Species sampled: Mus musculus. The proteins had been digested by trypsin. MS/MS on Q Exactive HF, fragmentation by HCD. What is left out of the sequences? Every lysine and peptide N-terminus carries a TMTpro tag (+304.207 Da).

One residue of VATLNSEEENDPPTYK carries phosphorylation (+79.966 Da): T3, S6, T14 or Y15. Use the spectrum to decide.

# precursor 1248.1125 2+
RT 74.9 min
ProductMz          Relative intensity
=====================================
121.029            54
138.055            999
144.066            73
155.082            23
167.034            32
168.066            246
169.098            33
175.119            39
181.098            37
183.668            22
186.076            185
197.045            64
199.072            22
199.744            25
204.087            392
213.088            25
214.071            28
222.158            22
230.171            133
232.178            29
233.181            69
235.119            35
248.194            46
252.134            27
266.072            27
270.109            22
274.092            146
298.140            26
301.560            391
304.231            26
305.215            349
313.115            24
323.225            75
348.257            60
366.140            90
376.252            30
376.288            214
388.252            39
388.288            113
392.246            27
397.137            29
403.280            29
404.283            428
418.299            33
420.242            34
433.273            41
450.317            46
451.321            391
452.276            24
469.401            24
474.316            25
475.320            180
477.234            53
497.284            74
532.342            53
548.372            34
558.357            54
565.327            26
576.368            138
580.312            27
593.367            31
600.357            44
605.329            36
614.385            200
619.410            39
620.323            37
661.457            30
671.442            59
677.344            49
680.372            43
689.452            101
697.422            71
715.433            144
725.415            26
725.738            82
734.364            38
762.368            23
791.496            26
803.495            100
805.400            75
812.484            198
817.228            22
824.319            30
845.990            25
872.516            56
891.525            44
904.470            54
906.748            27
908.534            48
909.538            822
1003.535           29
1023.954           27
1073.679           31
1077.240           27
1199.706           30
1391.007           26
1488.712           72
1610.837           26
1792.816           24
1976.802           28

The residue carrying it is S6: VATLNS[+79.9663]EEENDPPTYK. A modification at S6 accounts for b3 at 576.368, b4 at 689.452 and b5 at 803.495, whereas one at T3 does not. On the basis of y3 at 715.433, y4 at 812.484 and y5 at 909.538, the site that fits is S6, not T14. The site that agrees with y2 at 614.385, y4 at 812.484 and y5 at 909.538 is S6 and not Y15.

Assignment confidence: 99%
Peak annotations:
  305.215 intact tag
  376.288 a1
  404.283 b1
  451.321 y1
  475.320 b2
  548.372 a3
  558.357 b3-H2O
  576.368 b3
  614.385 y2
  661.457 a4
  671.442 b4-H2O
  689.452 b4
  697.422 y3-H2O
  715.433 y3
  803.495 b5
  812.484 y4
  872.516 b6-H3PO4
  891.525 y5-H2O
  909.538 y5
  1488.712 b11-H3PO4